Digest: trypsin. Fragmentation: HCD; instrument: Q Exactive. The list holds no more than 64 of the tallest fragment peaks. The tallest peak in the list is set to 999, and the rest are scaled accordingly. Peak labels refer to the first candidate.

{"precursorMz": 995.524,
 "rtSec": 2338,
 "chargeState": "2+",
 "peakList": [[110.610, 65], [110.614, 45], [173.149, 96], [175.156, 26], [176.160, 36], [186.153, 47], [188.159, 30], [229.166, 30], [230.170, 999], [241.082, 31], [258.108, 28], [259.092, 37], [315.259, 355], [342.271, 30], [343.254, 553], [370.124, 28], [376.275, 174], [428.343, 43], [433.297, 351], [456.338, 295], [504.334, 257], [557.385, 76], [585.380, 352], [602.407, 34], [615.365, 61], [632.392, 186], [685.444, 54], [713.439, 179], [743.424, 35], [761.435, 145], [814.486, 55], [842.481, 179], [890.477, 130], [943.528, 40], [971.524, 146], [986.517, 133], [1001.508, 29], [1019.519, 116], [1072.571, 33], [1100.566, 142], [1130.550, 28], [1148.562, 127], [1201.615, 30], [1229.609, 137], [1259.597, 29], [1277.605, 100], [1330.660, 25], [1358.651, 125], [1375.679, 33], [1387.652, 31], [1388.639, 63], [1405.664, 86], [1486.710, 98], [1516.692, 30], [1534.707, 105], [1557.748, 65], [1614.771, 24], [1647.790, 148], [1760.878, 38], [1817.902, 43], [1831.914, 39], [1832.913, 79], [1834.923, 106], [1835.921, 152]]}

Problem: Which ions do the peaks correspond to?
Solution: {"cleaved tag": 230.170, "b(1)": 343.254, "a(1)": 315.259, "b(3)": 585.380, "y(2)": 433.297, "b(2)": 456.338, "y(3)": 504.334, "y(4)": 632.392, "b(5)": 842.481, "b(4)": 713.439, "y(1)": 376.275, "y(12)": 1647.790, "b(6)": 971.524, "y(5)": 761.435, "b(7)": 1100.566, "b(8)": 1229.609, "precursor-H2O(2+)": 986.517, "y(6)": 890.477, "y(8)": 1148.562, "b(9)": 1358.651, "y(7)": 1019.519, "y(11)": 1534.707, "y(9)": 1277.605, "b(10)": 1486.710, "y(10)": 1405.664, "a(3)": 557.385, "b(11)": 1557.748, "y(10)-NH3": 1388.639, "y(4)-NH3": 615.365, "a(5)": 814.486, "a(4)": 685.444, "a(2)": 428.343, "a(6)": 943.528, "internal EE": 259.092, "y(5)-H2O": 743.424, "a(7)": 1072.571, "y(10)-H2O": 1387.652, "internal EE-H2O": 241.082, "a(8)": 1201.615, "y(11)-H2O": 1516.692, "y(7)-H2O": 1001.508, "y(9)-H2O": 1259.597, "internal EQ": 258.108, "y(8)-H2O": 1130.550, "a(9)": 1330.660, "b(12)": 1614.771}

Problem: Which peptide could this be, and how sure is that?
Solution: [TMT6plex]-ILEQEEEEEQAGK[TMT6plex]
Reliability: 0.99
Also possible: none